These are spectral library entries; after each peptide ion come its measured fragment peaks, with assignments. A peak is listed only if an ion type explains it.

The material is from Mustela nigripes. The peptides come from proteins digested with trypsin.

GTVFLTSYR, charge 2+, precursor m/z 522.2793
[
173.129 0.115 "int TV-CO"
175.119 0.409 "y1+"
187.144 0.106 "int LT-CO"
197.129 0.099 "int LT-H2O"
201.124 0.074 "int TV"
215.139 0.142 "int LT"
219.149 0.150 "int VF-CO"
233.165 0.201 "int FL-CO"
240.135 0.356 "b3-H2O+"
247.144 0.044 "int VF"
258.140 0.072 "b3+"
261.160 0.157 "int FL"
321.158 0.077 "y2-NH3+"
425.216 0.107 "y3+"
526.262 0.598 "y4+"
621.333 0.064 "y5-H2O+"
639.345 0.799 "y5+"
786.414 1.000 "y6+"
885.478 0.189 "y7+"
]
Assignment confidence: firm, 99%

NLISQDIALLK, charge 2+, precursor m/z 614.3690
[
173.128 0.086 "int IS-CO"
183.113 0.179 "int IS-H2O"
200.139 1.000 "a2+"
201.123 0.045 "int IS"
216.098 0.030 "int SQ"
228.134 0.413 "b2+"
260.197 0.071 "y2+"
300.154 0.043 "int DIA"
329.184 0.030 "int ISQ"
331.124 0.094 "int SQD"
341.217 0.152 "b3+"
373.280 0.086 "y3+"
413.238 0.051 "int DIAL"
444.207 0.070 "int ISQD"
444.319 0.101 "y4+"
557.406 0.069 "y5+"
672.428 0.041 "y6+"
800.481 0.075 "y7+"
887.514 0.409 "y8+"
1000.602 0.232 "y9+"
]
Assignment confidence: firm, 99%

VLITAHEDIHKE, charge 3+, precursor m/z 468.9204
[
185.165 1.000 "a2+"
213.160 0.230 "b2+"
259.129 0.077 "y2-NH3+"
276.156 0.551 "y2+"
310.152 0.095 "int TAH"
379.245 0.075 "int IHK"
382.137 0.137 "int HED"
413.217 0.212 "y3+"
454.219 0.440 "y7++"
489.735 0.200 "y8++"
495.220 0.163 "int HEDI"
526.300 0.117 "y4+"
540.263 0.293 "y9++"
596.801 0.256 "y10++"
597.308 0.264 "y10++ iso1"
623.320 0.098 "y5-H2O+"
641.330 0.142 "y5+"
770.366 0.223 "y6+"
907.442 0.232 "y7+"
978.466 0.202 "y8+"
1079.510 0.165 "y9+"
]
Assignment confidence: firm, 99%

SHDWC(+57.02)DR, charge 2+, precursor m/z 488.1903
[
175.120 0.452 "y1+"
197.104 0.271 "a2+"
207.088 0.053 "b2-H2O+"
225.099 0.687 "b2+"
253.094 0.113 "int HD"
276.066 0.048 "int C(+57.02)D"
302.113 0.045 "int DW"
322.115 0.057 "b3-H2O+"
340.127 0.130 "b3+"
433.152 0.069 "y3-NH3+"
435.672 0.034 "y6-H2O++"
444.675 0.289 "y6++"
450.172 0.116 "y3+"
636.256 0.685 "y4+"
751.283 1.000 "y5+"
]
Assignment confidence: firm, 99%